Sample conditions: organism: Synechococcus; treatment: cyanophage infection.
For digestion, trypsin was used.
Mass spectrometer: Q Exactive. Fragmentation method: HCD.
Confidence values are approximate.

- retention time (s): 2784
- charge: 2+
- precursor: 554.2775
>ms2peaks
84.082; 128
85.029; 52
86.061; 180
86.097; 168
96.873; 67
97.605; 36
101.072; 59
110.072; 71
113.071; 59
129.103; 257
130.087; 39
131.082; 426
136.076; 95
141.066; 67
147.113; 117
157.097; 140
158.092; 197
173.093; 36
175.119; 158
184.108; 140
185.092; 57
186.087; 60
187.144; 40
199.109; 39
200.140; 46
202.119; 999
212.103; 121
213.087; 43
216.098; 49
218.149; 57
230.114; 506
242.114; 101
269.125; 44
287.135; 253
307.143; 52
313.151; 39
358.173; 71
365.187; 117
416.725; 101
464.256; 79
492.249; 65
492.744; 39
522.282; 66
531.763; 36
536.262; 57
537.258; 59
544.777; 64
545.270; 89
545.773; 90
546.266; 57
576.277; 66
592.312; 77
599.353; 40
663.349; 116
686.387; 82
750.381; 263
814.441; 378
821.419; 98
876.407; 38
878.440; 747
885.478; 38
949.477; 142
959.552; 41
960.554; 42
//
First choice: (+57.02)-TAGASAQVM(+15.99)AK
Estimated probability: 0.70
Other possibilities: another sequence or form (0.30)
Precursor neutral mass: 1106.540 Da
Explained peaks: 84.082: immonium K-NH3; 101.072: immonium Q; 129.103: y1-H2O; 130.087: y1-NH3; 131.082: a1; 147.113: y1; 200.140: y2-H2O; 202.119: a2; 212.103: b2-H2O; 216.098: int GAS; 218.149: y2; 230.114: b2; 269.125: b3-H2O; 287.135: b3; 358.173: b4; 365.187: y3; 464.256: y4; 545.270: prec-H2O^2; 545.773: prec-H2O^2+i; 592.312: y5; 599.353: y6-CH4SO; 663.349: y6; 686.387: y7-CH4SO; 750.381: y7; 814.441: y9-CH4SO; 821.419: y8; 878.440: y9; 885.478: y10-CH4SO; 949.477: y10